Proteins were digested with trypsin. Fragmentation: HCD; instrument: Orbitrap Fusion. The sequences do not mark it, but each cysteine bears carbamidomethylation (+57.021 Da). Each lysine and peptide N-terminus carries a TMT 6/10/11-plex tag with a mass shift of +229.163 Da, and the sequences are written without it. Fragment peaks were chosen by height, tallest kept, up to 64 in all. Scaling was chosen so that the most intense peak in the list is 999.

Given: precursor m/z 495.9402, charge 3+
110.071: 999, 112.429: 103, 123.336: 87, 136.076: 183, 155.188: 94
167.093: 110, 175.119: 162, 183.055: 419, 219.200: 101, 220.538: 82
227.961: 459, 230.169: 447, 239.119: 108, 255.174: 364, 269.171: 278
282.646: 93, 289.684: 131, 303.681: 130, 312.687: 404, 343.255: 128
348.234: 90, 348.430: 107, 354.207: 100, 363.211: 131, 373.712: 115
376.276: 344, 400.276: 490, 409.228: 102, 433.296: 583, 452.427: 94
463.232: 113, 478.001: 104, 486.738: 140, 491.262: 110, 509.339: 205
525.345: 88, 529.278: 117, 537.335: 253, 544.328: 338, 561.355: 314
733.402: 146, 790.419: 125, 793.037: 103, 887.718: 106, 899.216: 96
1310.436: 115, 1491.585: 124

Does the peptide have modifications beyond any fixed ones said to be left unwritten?
The answer is no.

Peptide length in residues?
A total of 10 residues.

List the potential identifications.
IGHSEGDQGK, probability 99%

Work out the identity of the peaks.
y1 376.28
y2 433.30
y3 561.36
y5 733.40
b1 343.26
b2 400.28
b3 537.34
b3++ 269.17
b4++ 312.69
b7++ 463.23
y3-NH3 544.33
b4-H2O++ 303.68
a3 509.34
Imm-H 110.07
cleaved tag 230.17